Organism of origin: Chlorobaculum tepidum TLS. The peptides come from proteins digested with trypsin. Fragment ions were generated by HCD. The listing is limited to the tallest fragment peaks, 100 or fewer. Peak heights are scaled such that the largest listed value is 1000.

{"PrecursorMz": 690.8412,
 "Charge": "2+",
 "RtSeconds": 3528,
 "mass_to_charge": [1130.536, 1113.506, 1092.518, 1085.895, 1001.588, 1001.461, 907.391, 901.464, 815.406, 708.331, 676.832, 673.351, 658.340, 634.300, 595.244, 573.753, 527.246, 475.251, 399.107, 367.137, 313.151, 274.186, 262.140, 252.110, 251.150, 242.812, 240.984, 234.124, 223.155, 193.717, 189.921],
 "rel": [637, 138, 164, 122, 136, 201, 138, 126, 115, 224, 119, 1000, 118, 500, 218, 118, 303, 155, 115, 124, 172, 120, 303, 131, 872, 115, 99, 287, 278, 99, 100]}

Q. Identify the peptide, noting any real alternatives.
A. IHNDIDPTNVDK
Confidence: 99%

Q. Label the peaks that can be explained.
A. a2 223.155, b2 251.150, internal-HN 252.110, y2 262.140, internal-PTN 313.151, internal-HND 367.137, y4 475.251, internal-PTNVD 527.246, y11²⁺ 634.300, y6 673.351, b6 708.331, y8 901.464, y10-NH3 1113.506, y10 1130.536

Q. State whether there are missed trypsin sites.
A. None present.